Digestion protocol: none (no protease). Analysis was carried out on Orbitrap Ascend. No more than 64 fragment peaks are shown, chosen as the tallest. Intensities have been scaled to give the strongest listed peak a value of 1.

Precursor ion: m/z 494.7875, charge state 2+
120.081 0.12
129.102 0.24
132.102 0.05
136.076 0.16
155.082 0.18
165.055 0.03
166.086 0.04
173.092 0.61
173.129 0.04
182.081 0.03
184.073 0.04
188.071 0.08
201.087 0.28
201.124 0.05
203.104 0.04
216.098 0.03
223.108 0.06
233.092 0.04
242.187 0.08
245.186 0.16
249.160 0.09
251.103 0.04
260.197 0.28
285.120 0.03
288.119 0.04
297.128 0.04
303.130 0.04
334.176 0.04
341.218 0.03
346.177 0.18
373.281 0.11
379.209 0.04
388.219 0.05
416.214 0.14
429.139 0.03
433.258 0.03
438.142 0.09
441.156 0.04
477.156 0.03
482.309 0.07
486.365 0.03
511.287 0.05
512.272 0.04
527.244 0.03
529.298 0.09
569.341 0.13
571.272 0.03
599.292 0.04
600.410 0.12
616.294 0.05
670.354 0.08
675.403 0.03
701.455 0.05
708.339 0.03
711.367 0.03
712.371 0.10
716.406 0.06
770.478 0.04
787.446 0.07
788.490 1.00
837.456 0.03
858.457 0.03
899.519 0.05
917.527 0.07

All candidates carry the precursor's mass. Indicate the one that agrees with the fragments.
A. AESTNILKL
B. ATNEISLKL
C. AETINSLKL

A, AESTNILKL.

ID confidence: 99%
Labelled peaks: {"y1": 132.102, "a2": 173.092, "b2": 201.087, "internal-TN": 216.098, "y2-H2O": 242.187, "y2": 260.197, "internal-STN-H2O": 285.120, "b3": 288.119, "internal-STN": 303.130, "internal-NIL": 341.218, "y3": 373.281, "internal-STNI": 416.214, "y4": 486.365, "y5": 600.410, "b6": 616.294, "y6": 701.455, "b7-H2O": 711.367, "y7-H2O": 770.478, "y7": 788.490, "y8-H2O": 899.519, "y8": 917.527}